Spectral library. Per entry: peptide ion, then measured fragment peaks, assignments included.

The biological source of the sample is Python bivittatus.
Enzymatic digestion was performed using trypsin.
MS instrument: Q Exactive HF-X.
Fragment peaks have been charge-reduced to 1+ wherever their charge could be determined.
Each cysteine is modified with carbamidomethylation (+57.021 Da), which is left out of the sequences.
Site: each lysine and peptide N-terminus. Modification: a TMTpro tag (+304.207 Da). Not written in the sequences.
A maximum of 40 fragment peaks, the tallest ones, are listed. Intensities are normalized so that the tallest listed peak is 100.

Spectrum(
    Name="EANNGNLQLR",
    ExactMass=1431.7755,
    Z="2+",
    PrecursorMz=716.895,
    ms2={158.092: (2, "y1-NH3"), 175.119: (9, "y1"), 230.170: 3, 233.180: 2, 271.176: (2, "y2-NH3"), 288.203: (2, "y2"), 305.214: (2, "tag ion"), 381.224: 1, 406.262: (1, "a1"), 434.257: (7, "b1"), 505.294: (2, "b2"), 529.345: (1, "y4"), 619.337: (2, "b3"), 626.362: (2, "y5-NH3"), 663.400: 1, 700.409: (2, "y6"), 707.889: (2, "precursor-H2O^2"), 733.380: (3, "b4"), 790.401: (4, "b5"), 797.426: (2, "y7-NH3"), 814.453: (2, "y7"), 904.444: (7, "b6"), 911.469: (1, "y8-NH3"), 928.495: (3, "y8"), 999.533: (13, "y9"), 1017.528: (5, "b7"), 1128.573: 3, 1145.585: (3, "b8"), 1200.611: 4, 1203.620: 4, 1254.621: 9, 1257.632: 10, 1260.638: 6, 1271.644: 68, 1277.664: 88, 1300.643: 8, 1305.661: 3, 1415.756: 5, 1432.781: (100, "precursor")}
)
Certainty: 99%

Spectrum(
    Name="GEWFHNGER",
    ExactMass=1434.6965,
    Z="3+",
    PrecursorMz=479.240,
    ms2={110.072: (100, "immonium H"), 112.087: (6, "immonium R-NH3"), 120.081: (77, "immonium F"), 158.092: (10, "y1-NH3"), 159.092: (63, "immonium W"), 175.119: (47, "y1"), 230.170: 8, 252.109: (12, "int. HN"), 269.124: 5, 285.134: (8, "int. FH"), 287.137: (5, "y2-NH3"), 305.214: (7, "tag ion"), 361.183: (19, "y3"), 362.236: (15, "b1"), 441.173: 5, 451.230: 18, 451.320: 7, 458.200: (18, "y4-NH3"), 463.283: (16, "a2"), 475.226: (64, "y4"), 491.279: (79, "b2"), 566.257: 15, 595.258: (13, "y5-NH3"), 612.285: (100, "y5"), 637.294: 13, 649.363: (32, "a3"), 677.358: (48, "b3"), 709.330: 7, 712.339: 13, 759.353: (35, "y6"), 796.431: (7, "a4"), 797.470: 14, 800.477: 6, 801.480: 7, 802.484: 17, 824.427: (20, "b4"), 945.432: (15, "y7"), 957.498: 24, 957.601: 29, 1131.498: 6}
)
Certainty: 99%

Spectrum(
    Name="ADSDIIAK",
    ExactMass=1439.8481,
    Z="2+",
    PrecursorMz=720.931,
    ms2={110.072: 7, 175.119: 7, 179.170: 4, 230.170: 27, 232.177: 6, 233.180: 11, 305.214: (22, "tag ion"), 323.225: 5, 348.257: (6, "a1"), 376.251: (13, "b1"), 388.288: 8, 418.298: 12, 451.320: (42, "y1"), 491.278: (20, "b2"), 522.357: (41, "y2"), 531.175: 4, 534.812: 4, 538.352: 6, 546.357: 6, 578.311: (4, "b3"), 635.441: (21, "y3"), 693.337: (61, "b4"), 748.525: (16, "y4"), 778.425: (5, "a5"), 779.331: 5, 806.422: (43, "b5"), 919.506: (33, "b6"), 950.583: (12, "y6"), 990.542: (19, "b7"), 1007.442: 4, 1065.609: (5, "y7"), 1136.647: 6, 1211.694: 6, 1262.702: 6, 1265.711: 8, 1279.719: 51, 1284.734: 79, 1422.845: 4, 1440.855: (100, "precursor"), 2005.115: 6}
)
Certainty: 99%

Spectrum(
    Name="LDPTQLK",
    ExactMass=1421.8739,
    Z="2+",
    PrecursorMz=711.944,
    ms2={110.072: 12, 120.081: 5, 136.076: 6, 175.119: 8, 179.170: 3, 230.170: 26, 232.177: 5, 233.180: 11, 303.177: 4, 305.214: (24, "tag ion"), 309.156: (4, "int. PTQ-H2O"), 323.225: 10, 327.167: (5, "int. PTQ"), 388.288: 5, 390.304: (14, "a1"), 418.299: (30, "b1"), 451.320: (40, "y1"), 505.239: 3, 533.326: (100, "b2"), 564.405: (20, "y2"), 675.436: (5, "y3-NH3"), 692.463: (11, "y3"), 729.429: 3, 730.427: 5, 731.429: (9, "b4"), 733.440: 3, 734.442: 4, 735.444: 11, 793.511: (6, "y4"), 859.485: (13, "b5"), 872.554: (4, "y5-H2O"), 890.564: (75, "y5"), 972.569: (10, "b6"), 1005.590: (13, "y6"), 1118.673: 4, 1193.720: 4, 1249.738: 8, 1261.744: 26, 1266.760: 55, 1422.882: (61, "precursor")}
)
Certainty: 99%

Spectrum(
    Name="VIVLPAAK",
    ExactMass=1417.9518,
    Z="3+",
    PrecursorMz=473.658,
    ms2={110.071: 1, 120.081: 3, 141.102: (29, "int. PA-CO"), 169.097: (27, "int. PA"), 230.170: 6, 232.177: 1, 233.180: 3, 240.134: (4, "int. PAA"), 258.144: 1, 261.682: (1, "y2^2"), 305.215: (8, "tag ion"), 365.263: 1, 376.288: (11, "a1"), 388.288: 3, 402.272: (1, "y5^2"), 404.283: (45, "b1"), 445.902: 1, 451.320: (29, "y1"), 489.372: (4, "a2"), 516.384: 1, 517.367: (84, "b2"), 521.355: 1, 522.357: (57, "y2"), 575.384: (1, "y3-H2O"), 588.440: (8, "a3"), 593.394: (45, "y3"), 615.434: 2, 616.435: (100, "b3"), 690.447: (69, "y4"), 701.524: (4, "a4"), 729.520: (32, "b4")}
)
Certainty: 99%

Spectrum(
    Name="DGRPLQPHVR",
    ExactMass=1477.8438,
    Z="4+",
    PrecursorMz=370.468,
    ms2={110.072: (56, "immonium H"), 112.087: (11, "immonium R-NH3"), 115.087: 15, 158.092: (12, "y1-NH3"), 166.061: 13, 175.119: (80, "y1"), 183.149: 17, 197.103: 25, 198.639: 26, 199.011: 12, 206.127: (19, "y3^2"), 207.124: (14, "int. PH-CO"), 209.140: (16, "int. HV-CO"), 214.130: (20, "int. GR"), 235.119: (50, "int. PH"), 237.134: (18, "int. HV"), 257.161: (14, "y2-NH3"), 274.187: (67, "y2"), 305.214: (13, "tag ion"), 394.220: (17, "y3-NH3"), 396.272: 28, 411.246: (64, "y3"), 420.241: (50, "b1"), 424.266: (21, "int. GRPL"), 441.293: 20, 491.273: (12, "y4-NH3"), 508.299: (100, "y4"), 524.330: 13, 552.326: 13, 616.337: (10, "b3-NH3"), 619.331: (25, "y5-NH3"), 633.364: (40, "b3"), 730.416: (29, "b4"), 815.505: (69, "a5"), 843.500: (35, "b5"), 860.527: 33, 943.564: (25, "a6"), 971.559: (15, "b6"), 1042.590: (22, "y9-NH3"), 1059.617: (17, "y9")}
)
Certainty: 99%